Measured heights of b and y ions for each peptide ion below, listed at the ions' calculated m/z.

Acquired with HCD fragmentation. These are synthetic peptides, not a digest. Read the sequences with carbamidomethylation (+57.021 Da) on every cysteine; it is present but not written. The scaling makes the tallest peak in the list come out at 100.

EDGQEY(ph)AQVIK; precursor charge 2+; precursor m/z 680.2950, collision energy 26
> 147.113 | 54 [y1]
> 245.077 | 12 [b2]
> 260.197 | 55 [y2]
> 359.265 | 28 [y3]
> 430.157 | 10 [b4]
> 487.324 | 22 [y4]
> 529.750 | 12 [y8^2+]
> 558.260 | 28 [y9^2+]
> 558.361 | 47 [y5]
> 615.774 | 5 [y10^2+]
> 801.391 | 84 [y6]
> 930.433 | 100 [y7]
> 1100.393 | 10 [b9]
> 1115.513 | 26 [y9]

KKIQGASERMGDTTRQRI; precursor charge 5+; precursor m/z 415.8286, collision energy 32
> 129.102 | 57 [b2^2+]
> 132.102 | 3 [y1]
> 337.209 | 3 [y5^2+]
> 387.733 | 100 [y6^2+]
> 411.888 | 8 [y10^3+]
> 416.262 | 55 [y3]
> 445.246 | 4 [y7^2+]
> 454.902 | 9 [y11^3+]
> 473.757 | 12 [y8^2+]
> 483.912 | 45 [y12^3+]
> 507.591 | 20 [y13^3+]
> 526.599 | 81 [y14^3+]
> 539.277 | 9 [y9^2+]
> 569.285 | 25 [y15^3+]
> 606.979 | 10 [y16^3+]

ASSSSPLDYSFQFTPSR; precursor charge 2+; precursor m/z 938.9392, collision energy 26
> 159.076 | 8 [b2]
> 175.119 | 6 [y1]
> 246.108 | 7 [b3]
> 262.151 | 3 [y2]
> 333.140 | 4 [b4]
> 359.204 | 100 [y3]
> 420.173 | 13 [b5]
> 460.251 | 51 [y4]
> 517.225 | 2 [b6]
> 607.320 | 29 [y5]
> 630.309 | 5 [b7]
> 729.357 | 82 [y12^2+]
> 735.378 | 25 [y6]
> 745.336 | 7 [b8]
> 772.873 | 13 [y13^2+]
> 816.389 | 1 [y14^2+]
> 859.905 | 1 [y15^2+]
> 882.447 | 24 [y7]
> 903.421 | 2 [y16^2+]
> 908.400 | 5 [b9]
> 969.479 | 53 [y8]
> 995.432 | 2 [b10]
> 1132.542 | 36 [y9]
> 1247.569 | 35 [y10]
> 1270.559 | 2 [b12]
> 1360.653 | 10 [y11]
> 1417.627 | 2 [b13]
> 1457.706 | 89 [y12]
> 1518.675 | 3 [b14]
> 1544.738 | 10 [y13]
> 1631.770 | 2 [y14]
> 1718.802 | 1 [y15]

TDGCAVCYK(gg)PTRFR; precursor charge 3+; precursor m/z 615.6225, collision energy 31
> 175.119 | 2 [y1]
> 217.082 | 15 [b2]
> 274.103 | 4 [b3]
> 338.698 | 2 [y5^2+]
> 434.134 | 1 [b4]
> 459.767 | 2 [y6^2+]
> 541.299 | 6 [y7^2+]
> 621.314 | 35 [y8^2+]
> 670.848 | 41 [y9^2+]
> 676.389 | 1 [y5]
> 706.367 | 61 [y10^2+]
> 786.382 | 24 [y11^2+]
> 814.893 | 100 [y12^2+]
> 872.406 | 28 [y13^2+]

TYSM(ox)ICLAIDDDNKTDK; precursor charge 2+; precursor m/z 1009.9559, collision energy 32
> 147.113 | 37 [y1]
> 262.140 | 17 [y2]
> 265.118 | 28 [b2]
> 352.150 | 16 [b3]
> 363.187 | 25 [y3]
> 491.282 | 21 [y4]
> 499.186 | 24 [b4]
> 605.325 | 32 [y5]
> 720.352 | 22 [y6]
> 835.379 | 43 [y7]
> 950.406 | 81 [y8]
> 956.422 | 31 [b8]
> 1063.490 | 56 [y9]
> 1134.527 | 100 [y10]
> 1247.611 | 54 [y11]
> 1407.642 | 74 [y12]
> 1520.726 | 26 [y13]

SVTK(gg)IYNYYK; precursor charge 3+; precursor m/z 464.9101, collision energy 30
> 147.113 | 42 [y1]
> 187.108 | 68 [b2]
> 265.650 | 2 [b4^2+]
> 288.155 | 4 [b3]
> 310.176 | 49 [y2]
> 375.676 | 3 [y5^2+]
> 473.239 | 34 [y3]
> 530.293 | 9 [b4]
> 553.287 | 18 [y7^2+]
> 587.282 | 63 [y4]
> 603.811 | 58 [y8^2+]
> 643.377 | 7 [b5]
> 750.346 | 100 [y5]
> 806.441 | 2 [b6]
> 863.430 | 98 [y6]
> 1105.568 | 4 [y7]

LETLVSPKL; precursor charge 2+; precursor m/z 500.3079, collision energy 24
> 132.102 | 2 [y1]
> 243.134 | 67 [b2]
> 260.197 | 3 [y2]
> 344.182 | 16 [b3]
> 357.250 | 13 [y3]
> 379.245 | 6 [y7^2+]
> 434.761 | 2 [b8^2+]
> 443.766 | 1 [y8^2+]
> 444.282 | 34 [y4]
> 457.266 | 8 [b4]
> 543.350 | 31 [y5]
> 556.334 | 7 [b5]
> 643.366 | 2 [b6]
> 656.434 | 17 [y6]
> 757.482 | 100 [y7]
> 868.514 | 4 [b8]
> 886.524 | 13 [y8]

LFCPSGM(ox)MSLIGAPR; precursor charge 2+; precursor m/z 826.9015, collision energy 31
> 175.119 | 8 [y1]
> 261.160 | 51 [b2]
> 272.172 | 38 [y2]
> 343.209 | 6 [y3]
> 400.230 | 59 [y4]
> 421.190 | 48 [b3]
> 513.314 | 28 [y5]
> 616.810 | 68 [y12^2+]
> 626.398 | 16 [y6]
> 696.825 | 53 [y13^2+]
> 713.430 | 32 [y7]
> 844.471 | 29 [y8]
> 991.506 | 8 [y9]
> 1027.405 | 1 [b9]
> 1048.528 | 18 [y10]
> 1135.560 | 18 [y11]
> 1232.613 | 100 [y12]
> 1392.643 | 7 [y13]